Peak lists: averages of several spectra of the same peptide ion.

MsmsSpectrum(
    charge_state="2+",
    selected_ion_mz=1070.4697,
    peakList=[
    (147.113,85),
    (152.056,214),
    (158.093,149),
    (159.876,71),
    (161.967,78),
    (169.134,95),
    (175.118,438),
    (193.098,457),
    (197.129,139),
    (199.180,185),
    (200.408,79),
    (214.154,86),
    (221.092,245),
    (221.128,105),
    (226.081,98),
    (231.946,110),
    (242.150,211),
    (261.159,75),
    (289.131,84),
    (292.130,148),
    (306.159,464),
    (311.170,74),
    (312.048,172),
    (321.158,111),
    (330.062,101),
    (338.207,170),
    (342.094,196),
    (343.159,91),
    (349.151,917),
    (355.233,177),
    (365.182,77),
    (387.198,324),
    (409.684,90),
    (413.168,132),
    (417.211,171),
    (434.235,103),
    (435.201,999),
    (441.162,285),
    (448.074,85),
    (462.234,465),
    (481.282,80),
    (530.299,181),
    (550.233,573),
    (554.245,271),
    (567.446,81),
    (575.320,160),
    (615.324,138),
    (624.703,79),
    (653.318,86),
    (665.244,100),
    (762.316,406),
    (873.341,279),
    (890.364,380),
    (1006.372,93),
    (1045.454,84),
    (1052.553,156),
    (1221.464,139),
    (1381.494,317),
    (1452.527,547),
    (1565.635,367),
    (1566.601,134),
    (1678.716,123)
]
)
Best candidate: GYQLLIAC(+57.02)SEDQPDN(+0.98)EMR
Est. probability: 0.99
Modifications: carbamidomethylation on C8 and deamidation on N15 | Molecular formula: C88H138N24O34S2 | Explained intensity: 64% | Bonds covered: 14 of 17 | Protein: Catabolite repressor/activator (cra, P0ACP1) | Position in protein: 91-108 | Organism: Escherichia coli | Stretches of unproven order: G1-Y2, S9-D11
Identified fragments:
- 175.118: y1
- 306.159: y2
- 435.201: y3
- 550.233: y4
- 665.244: y5
- 762.316: y6
- 890.364: y7
- 1221.464: y10
- 1381.494: y11
- 1452.527: y12
- 1565.635: y13
- 1678.716: y14
- 221.092: b2
- 349.151: b3
- 462.234: b4
- 575.320: b5
- 158.093: y1-NH3
- 289.131: y2-NH3
- 873.341: y7-NH3
- 193.098: a2
- 321.158: a3
- 434.235: a4
- 214.154: int QL-CO
- 242.150: int QL
- 292.130: int YQ
- 355.233: int QLL

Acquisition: Sample organism: Escherichia coli. Ions fragmented via HCD.